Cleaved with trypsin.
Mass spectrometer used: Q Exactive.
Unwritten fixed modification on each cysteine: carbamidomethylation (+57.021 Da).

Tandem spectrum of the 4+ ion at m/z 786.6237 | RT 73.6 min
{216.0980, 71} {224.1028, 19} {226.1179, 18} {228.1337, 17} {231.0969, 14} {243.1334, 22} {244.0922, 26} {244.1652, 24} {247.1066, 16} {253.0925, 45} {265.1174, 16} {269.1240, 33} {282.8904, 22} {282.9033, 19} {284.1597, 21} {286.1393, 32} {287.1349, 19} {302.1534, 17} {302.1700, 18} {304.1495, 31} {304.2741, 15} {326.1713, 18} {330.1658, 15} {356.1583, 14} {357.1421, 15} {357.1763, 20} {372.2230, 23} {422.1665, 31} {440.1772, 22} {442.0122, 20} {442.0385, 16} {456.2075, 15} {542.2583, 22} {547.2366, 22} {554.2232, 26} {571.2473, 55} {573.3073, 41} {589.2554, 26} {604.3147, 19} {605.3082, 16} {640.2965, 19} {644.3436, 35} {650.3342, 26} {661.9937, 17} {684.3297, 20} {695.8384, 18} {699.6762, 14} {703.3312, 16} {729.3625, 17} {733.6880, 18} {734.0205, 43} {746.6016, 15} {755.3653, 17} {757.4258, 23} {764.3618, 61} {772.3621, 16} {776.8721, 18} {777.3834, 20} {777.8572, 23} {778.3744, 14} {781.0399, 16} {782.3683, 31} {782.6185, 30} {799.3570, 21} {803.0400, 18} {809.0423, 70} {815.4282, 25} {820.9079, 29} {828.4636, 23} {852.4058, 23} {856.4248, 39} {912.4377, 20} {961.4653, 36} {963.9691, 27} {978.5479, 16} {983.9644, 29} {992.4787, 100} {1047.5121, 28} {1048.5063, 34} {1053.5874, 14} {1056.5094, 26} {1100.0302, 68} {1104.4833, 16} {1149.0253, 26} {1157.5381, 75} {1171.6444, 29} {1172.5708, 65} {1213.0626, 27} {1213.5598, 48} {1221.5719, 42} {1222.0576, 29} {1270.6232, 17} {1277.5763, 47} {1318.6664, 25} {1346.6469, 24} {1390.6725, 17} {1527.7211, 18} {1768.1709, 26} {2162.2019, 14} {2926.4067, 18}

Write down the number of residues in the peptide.
29 amino acid residues.

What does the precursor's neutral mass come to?
That works out to 3142.466 Da: (m/z − 1.00728) × 4.

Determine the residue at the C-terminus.
Lysine, i.e. K.

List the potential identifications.
QSASTNIQDSQGNTALHLACDEERVEAAK (99%)

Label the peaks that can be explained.
216.0980 = b2 | 269.1240 = b3-H2O | 287.1349 = b3 | 356.1583 = b4-H2O | 357.1421 = b4-NH3 | 357.1763 = internal IQD | 571.2473 = b6-H2O | 589.2554 = b6 | 661.9937 = y18³⁺ | 684.3297 = b7-H2O | 695.8384 = y12²⁺ | 733.6880 = y20³⁺ | 734.0205 = y20³⁺+i | 755.3653 = y13-H2O²⁺ | 764.3618 = y13²⁺ | 782.3683 = precursor-NH3⁴⁺ | 782.6185 = precursor-NH3⁴⁺+i | 820.9079 = y14²⁺ | 852.4058 = y23³⁺ | 856.4248 = y15²⁺ | 963.9691 = y17²⁺ | 983.9644 = y18-NH3²⁺ | 992.4787 = y18²⁺ | 1047.5121 = y19-H2O²⁺ | 1056.5094 = y19²⁺ | 1100.0302 = y20²⁺ | 1149.0253 = y21-NH3²⁺ | 1157.5381 = y21²⁺ | 1213.0626 = y22-NH3²⁺ | 1213.5598 = y22-NH3²⁺+i | 1221.5719 = y22²⁺ | 1277.5763 = y11 | 1390.6725 = y12 | 1527.7211 = y13

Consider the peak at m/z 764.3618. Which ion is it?
What appears at m/z 764.3618 is y13²⁺, namely the last 13 residues (HLACDEERVEAAK), charge 2+.

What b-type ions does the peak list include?
b2, b3 and b6.